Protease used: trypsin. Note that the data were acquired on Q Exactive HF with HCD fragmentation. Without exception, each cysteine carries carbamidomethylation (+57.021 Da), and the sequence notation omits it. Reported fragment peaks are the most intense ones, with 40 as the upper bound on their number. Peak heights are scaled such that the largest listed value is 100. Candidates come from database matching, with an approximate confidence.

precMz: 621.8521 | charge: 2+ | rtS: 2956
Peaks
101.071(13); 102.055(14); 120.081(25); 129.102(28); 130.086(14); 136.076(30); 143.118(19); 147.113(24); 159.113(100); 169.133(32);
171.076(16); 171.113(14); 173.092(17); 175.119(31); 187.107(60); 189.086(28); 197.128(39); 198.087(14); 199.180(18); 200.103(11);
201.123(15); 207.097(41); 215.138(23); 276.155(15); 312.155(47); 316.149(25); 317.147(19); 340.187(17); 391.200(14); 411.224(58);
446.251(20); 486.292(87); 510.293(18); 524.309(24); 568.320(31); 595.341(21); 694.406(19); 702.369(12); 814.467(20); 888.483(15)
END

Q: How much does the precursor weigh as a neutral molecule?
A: Neutral mass: 1241.690 Da; formula: (m/z − 1.00728) × 2.

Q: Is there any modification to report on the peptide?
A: Negative.

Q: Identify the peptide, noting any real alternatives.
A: SVELGATVPLEK, secure, 99%

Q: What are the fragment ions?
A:
| m/z | ion |
|---|---|
| 147.113 | y1 |
| 276.155 | y2 |
| 486.292 | y4 |
| 814.467 | y8 |
| 187.107 | b2 |
| 316.149 | b3 |
| 129.102 | y1-H2O |
| 130.086 | y1-NH3 |
| 411.224 | b4-H2O |
| 159.113 | a2 |
| 340.187 | internal PLE |
| 102.055 | immonium E |

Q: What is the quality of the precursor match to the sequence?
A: The theoretical m/z is 621.8506, which gives an error of +2.4 ppm.

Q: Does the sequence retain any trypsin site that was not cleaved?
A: None present.

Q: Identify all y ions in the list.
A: y1, y2, y4 and y8.

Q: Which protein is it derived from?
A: CRAL-TRIO domain-containing protein (PTTT1_LOCUS50672, A0A8J9SWZ4), residues 96 to 107.